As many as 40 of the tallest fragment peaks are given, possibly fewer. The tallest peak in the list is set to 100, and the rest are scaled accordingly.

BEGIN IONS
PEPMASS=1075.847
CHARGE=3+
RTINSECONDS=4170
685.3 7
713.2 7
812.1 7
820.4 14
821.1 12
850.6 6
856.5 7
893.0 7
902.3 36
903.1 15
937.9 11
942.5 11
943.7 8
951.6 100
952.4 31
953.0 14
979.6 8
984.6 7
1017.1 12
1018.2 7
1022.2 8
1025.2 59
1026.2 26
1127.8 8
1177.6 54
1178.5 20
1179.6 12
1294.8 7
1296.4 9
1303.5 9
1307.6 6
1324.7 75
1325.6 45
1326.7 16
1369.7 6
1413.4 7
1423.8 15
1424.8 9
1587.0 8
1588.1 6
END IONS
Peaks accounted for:
979.6 → y9
1177.6 → y11
1324.7 → y12
1423.8 → y13
1587.0 → y14
1413.4 → y26²⁺
856.5 → b7
984.6 → b8
902.3 → b16²⁺
951.6 → b17²⁺
1025.2 → b18²⁺
1303.5 → b23²⁺
1307.6 → y12-NH3
893.0 → b16-H2O²⁺
820.4 → b15²⁺ or y15-H2O²⁺
942.5 → b17-H2O²⁺ or y26³⁺
1178.5 → y11 M+1
1325.6 → y12 M+1
1424.8 → y13 M+1
1588.1 → y14 M+1
Peptide: C(+39.99)KEVKVEKPTADAEAYVFTPNMIC(+57.02)AGGEK, 0.35
Measured neutral mass: 3224.519 Da

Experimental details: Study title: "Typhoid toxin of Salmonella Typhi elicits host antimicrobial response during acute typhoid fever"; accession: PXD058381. The sample derives from Homo sapiens. Conditions of this sample: material: blood plasma, immunodepleted of 14 abundant proteins. Enzymatic digestion was performed using trypsin. Fragmentation: CID; instrument: LTQ Orbitrap Elite. The fragment scans are low resolution (about ±0.5 m/z).